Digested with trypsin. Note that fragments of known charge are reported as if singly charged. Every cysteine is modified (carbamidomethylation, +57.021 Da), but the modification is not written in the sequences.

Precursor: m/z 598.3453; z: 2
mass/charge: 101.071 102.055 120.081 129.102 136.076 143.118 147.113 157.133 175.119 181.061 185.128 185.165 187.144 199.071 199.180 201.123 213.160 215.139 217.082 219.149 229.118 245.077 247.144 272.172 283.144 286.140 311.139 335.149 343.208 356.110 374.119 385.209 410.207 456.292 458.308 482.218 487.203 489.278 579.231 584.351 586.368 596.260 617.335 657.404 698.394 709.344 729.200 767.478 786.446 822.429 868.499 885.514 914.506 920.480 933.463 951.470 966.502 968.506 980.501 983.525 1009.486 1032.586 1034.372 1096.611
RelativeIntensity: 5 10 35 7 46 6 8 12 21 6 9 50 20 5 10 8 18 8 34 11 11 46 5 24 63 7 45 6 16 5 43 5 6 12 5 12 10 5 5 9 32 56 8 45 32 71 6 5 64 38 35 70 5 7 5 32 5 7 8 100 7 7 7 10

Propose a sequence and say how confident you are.
VLDGLNQLAPR
Conf.: 0.99

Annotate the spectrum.
101.071 = imm Q; 175.119 = y1+; 185.165 = a2+; 213.160 = b2+; 272.172 = y2+; 286.140 = int(LDG); 343.208 = y3+; 385.209 = b4+; 456.292 = y4+; 584.351 = y5+; 698.394 = y6+; 868.499 = y8+; 966.502 = y9-NH3+; 983.525 = y9+; 1096.611 = y10+

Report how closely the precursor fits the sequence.
Calculated m/z 598.3433 implies an error of +3.3 ppm.

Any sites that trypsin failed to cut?
No, none.

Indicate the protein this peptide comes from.
HECT-type E3 ubiquitin transferase (LOC104222160, A0A1U7WBQ1, Nicotiana sylvestris), residues 1352 to 1362 (other genes whose proteins hold it: 2).

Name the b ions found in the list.
b2 and b4.